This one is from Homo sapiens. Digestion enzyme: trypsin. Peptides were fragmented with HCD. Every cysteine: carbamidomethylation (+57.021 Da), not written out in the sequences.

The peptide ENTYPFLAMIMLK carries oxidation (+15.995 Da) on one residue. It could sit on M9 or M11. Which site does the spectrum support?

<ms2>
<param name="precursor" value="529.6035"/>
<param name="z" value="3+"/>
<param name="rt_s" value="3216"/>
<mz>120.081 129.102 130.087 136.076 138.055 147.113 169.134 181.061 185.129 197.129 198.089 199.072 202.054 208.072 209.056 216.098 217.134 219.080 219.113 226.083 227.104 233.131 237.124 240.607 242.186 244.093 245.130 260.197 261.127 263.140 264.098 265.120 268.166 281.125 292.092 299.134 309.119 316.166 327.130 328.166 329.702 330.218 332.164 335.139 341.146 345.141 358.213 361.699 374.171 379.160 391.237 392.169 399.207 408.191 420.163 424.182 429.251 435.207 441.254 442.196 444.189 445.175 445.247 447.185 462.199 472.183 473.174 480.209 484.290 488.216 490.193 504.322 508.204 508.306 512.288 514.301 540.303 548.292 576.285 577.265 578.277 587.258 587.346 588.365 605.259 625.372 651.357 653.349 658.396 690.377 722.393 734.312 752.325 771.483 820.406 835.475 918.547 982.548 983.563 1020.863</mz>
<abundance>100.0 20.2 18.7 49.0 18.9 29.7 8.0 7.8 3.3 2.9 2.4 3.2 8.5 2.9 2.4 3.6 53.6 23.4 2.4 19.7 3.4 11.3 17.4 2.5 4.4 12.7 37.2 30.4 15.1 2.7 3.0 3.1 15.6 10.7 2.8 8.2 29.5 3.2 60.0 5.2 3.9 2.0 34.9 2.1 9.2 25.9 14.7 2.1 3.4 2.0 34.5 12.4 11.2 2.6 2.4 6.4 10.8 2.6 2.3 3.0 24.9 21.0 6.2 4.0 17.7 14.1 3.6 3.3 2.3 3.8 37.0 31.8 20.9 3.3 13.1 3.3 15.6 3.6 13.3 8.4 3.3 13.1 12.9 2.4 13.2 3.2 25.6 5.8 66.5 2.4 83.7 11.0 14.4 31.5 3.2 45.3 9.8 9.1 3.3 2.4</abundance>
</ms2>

The modification sits at M9, so the peptide is ENTYPFLAM(+15.99)IMLK. A fit to y3 at 391.237 and y4 at 504.322 is obtained with M9 and not with M11.

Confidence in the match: secure, 99%
Annotation: imm(F) at 120.081; y1-18 at 129.102; y1-17 at 130.087; imm(Y) at 136.076; y1 at 147.113; internal-LA at 185.129; a2 at 216.098; internal-PF-28 at 217.134; internal-AM(+15.99) at 219.080; b2-18 at 226.083; internal-M(+15.99)I-28 at 233.131; internal-TY-28 at 237.124; y2-18 at 242.186; b2 at 244.093; internal-PF at 245.130; y2 at 260.197; internal-M(+15.99)I at 261.127; internal-TY at 265.120; b3-18 at 327.130; y6-64^2 at 329.702; internal-LAM(+15.99) at 332.164; b3 at 345.141; internal-PFL at 358.213; y6^2 at 361.699; internal-NTY at 379.160; y3 at 391.237; internal-M(+15.99)IM at 392.169; internal-YPF at 408.191; internal-PFLA at 429.251; internal-LAM(+15.99)I at 445.247; a4 at 480.209; b4-18 at 490.193; y4 at 504.322; b4 at 508.204; y9-64^2 at 508.306; y9^2 at 540.303; internal-PFLAM(+15.99) at 576.285; a5 at 577.265; b5 at 605.259; y5 at 651.357; y6-64 at 658.396; y6 at 722.393; b6-18 at 734.312; b6 at 752.325; y7-64 at 771.483; y7 at 835.475; y8-64 at 918.547; y8 at 982.548